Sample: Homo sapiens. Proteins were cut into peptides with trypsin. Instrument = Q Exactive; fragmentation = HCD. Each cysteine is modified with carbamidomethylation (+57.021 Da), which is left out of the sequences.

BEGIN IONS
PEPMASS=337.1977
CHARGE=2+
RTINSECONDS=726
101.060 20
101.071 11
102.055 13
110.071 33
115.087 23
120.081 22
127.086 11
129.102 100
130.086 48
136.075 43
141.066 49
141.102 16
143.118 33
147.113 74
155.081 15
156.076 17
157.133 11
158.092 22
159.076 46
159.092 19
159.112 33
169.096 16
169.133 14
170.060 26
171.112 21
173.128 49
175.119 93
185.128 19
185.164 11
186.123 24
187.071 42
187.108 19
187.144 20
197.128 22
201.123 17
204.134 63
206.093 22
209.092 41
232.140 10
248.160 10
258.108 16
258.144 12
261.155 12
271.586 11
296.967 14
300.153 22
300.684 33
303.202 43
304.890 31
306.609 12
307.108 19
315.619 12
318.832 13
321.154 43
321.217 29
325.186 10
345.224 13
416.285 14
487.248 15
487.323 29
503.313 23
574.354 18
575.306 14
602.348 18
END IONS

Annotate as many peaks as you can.
129.102 -> y(1)-18; 130.086 -> y(1)-17; 147.113 -> y(1); 159.076 -> a(2); 186.123 -> y(2)-18; 187.071 -> b(2); 187.108 -> y(2)-17; 204.134 -> y(2); 258.108 -> b(3); 300.153 -> internal DAL; 303.202 -> y(3); 416.285 -> y(4); 487.323 -> y(5); 602.348 -> y(6)

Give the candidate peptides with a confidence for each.
ADALVGK (near certain, 99%)

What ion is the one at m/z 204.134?
You are looking at y(2) at m/z 204.134, which corresponds to the last 2 residues (GK), charge 1+.